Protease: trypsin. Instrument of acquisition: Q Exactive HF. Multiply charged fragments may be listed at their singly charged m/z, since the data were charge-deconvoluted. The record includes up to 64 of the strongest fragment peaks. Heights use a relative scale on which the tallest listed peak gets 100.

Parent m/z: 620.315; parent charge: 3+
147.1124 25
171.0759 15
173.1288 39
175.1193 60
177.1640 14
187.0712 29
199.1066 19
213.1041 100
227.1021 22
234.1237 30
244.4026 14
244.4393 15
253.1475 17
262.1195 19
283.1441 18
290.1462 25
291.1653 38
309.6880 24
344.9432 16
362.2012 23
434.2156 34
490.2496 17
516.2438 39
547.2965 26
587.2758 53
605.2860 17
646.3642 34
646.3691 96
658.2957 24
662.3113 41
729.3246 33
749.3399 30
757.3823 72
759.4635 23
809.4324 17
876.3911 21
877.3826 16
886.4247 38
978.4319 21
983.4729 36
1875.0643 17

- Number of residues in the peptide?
  It has 18 residues.

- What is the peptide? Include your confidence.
  IPAHQVLYSTSGENASGK
Match probability: 98%

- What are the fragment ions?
  147.1124  y1
291.1653  y3
362.2012  y4
434.2156  PAHQ internal
547.2965  b5
587.2758  y6-H2O
605.2860  y6
646.3642  PAHQVL internal
646.3691  b6
662.3113  y7
749.3399  y8

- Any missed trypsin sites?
  It has none.

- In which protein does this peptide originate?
  Myoferlin (MYOF, Q9NZM1), residues 791 to 808.

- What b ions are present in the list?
  b5 and b6.